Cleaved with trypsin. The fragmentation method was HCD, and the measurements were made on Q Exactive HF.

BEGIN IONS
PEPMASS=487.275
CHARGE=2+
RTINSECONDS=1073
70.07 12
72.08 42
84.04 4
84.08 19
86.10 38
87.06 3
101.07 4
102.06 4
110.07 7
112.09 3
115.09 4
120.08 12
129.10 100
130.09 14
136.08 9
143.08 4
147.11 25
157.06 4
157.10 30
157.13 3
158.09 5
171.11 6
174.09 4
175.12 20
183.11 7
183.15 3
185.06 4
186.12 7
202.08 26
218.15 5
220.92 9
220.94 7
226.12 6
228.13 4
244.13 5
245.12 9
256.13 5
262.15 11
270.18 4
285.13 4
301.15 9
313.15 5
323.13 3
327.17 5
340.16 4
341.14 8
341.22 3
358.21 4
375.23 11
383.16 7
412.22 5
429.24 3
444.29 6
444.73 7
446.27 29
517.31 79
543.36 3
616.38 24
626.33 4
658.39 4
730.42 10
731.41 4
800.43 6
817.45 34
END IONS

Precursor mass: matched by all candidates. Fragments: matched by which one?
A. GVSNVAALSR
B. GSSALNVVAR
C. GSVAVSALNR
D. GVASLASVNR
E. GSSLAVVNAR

(A)

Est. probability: 0.99
Interpreted peaks:
72.08: imm. V
86.10: imm. L/I
87.06: imm. N
112.09: imm. R-NH3
115.09: int(AA-CO)
129.10: a2+
143.08: int(AA)
157.10: b2+
158.09: y1-NH3+
171.11: int(VA)
174.09: int(SN-CO)
175.12: y1+
202.08: int(SN)
226.12: b3-H2O+
244.13: b3+
245.12: y2-NH3+
262.15: y2+
301.15: int(VSN)
340.16: b4-H2O+
341.14: b4-NH3+
358.21: y3-NH3+
375.23: y3+
429.24: y4-NH3+
446.27: y4+
517.31: y5+
616.38: y6+
730.42: y7+
800.43: y8-NH3+
817.45: y8+